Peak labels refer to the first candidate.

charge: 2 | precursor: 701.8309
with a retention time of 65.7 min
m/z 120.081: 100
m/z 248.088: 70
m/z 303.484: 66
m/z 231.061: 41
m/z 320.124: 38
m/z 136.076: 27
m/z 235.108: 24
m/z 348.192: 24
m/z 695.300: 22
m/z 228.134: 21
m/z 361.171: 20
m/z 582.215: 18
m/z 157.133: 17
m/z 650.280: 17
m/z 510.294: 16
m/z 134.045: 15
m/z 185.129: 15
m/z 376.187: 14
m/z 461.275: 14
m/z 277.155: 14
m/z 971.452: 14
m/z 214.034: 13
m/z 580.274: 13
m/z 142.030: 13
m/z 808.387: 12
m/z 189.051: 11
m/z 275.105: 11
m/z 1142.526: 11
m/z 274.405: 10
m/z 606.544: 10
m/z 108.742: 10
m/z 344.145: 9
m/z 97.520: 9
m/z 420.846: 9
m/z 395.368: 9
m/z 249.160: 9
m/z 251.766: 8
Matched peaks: {"120.081": "immonium F", "134.045": "y1", "136.076": "immonium Y", "157.133": "AL-CO internal", "185.129": "AL internal", "228.134": "LN internal", "231.061": "y2-NH3", "235.108": "YA internal", "248.088": "y2", "249.160": "LY-CO internal", "277.155": "LY internal", "320.124": "b3", "344.145": "y3-NH3", "348.192": "LYA internal", "361.171": "y3", "376.187": "FDI internal", "461.275": "ILYA internal", "582.215": "b5", "695.300": "b6", "808.387": "b7", "971.452": "b8"}
Proposed peptides:
1. DGFFDILYALND (very strong)
Modifications: none | Calculated monoisotopic mass: 1401.6452 Da | Explained intensity: 70% | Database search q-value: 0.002 | From protein: Filamin-A (cher, Q9VEN1) | Position in protein: 1277-1288 | Precursor neutral mass: 1401.647 Da | Order not shown by the fragments: D1-F3, F4-D5

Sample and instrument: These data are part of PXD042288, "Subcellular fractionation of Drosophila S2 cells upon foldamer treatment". Sample origin: Drosophila melanogaster. The sample: material: cultured cells; medium: Schneider's Drosophila medium; time: 48 h. The protease here was trypsin. Instrument: Q Exactive HF, HCD.